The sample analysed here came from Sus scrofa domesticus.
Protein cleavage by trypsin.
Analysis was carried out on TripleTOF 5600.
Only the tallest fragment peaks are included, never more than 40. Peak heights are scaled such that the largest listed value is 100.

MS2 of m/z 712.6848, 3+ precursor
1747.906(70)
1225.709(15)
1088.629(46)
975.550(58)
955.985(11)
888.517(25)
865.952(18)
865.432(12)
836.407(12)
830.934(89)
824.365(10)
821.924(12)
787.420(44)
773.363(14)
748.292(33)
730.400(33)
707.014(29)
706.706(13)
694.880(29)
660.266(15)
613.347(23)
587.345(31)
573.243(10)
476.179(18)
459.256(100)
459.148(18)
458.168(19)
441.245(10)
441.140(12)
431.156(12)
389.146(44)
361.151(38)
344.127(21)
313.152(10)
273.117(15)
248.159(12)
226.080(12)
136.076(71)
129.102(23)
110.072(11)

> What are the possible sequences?
[-17.0265]-QNYSSNAYHLSSTIKPNTK (99%)

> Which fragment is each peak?
mz,ion
459.256,y4
830.934,y15²⁺
136.076,immonium Y
1747.906,y16
975.550,y9
1088.629,y10
787.420,y14²⁺
389.146,b3
361.151,a3
730.400,y13²⁺
748.292,b7
587.345,y5
707.014,parent-NH3³⁺
694.880,y12²⁺
888.517,y8
129.102,y1-H2O
613.347,y11²⁺
458.168,b4-H2O
476.179,b4
459.148,b4-NH3
865.952,y16-NH3²⁺
1225.709,y11
273.117,int(SNA)
865.432,y16-H2O²⁺
248.159,y2
821.924,y15-H2O²⁺
226.080,b2
955.985,y17²⁺
110.072,immonium H
441.245,y4-H2O
313.152,int(PNT)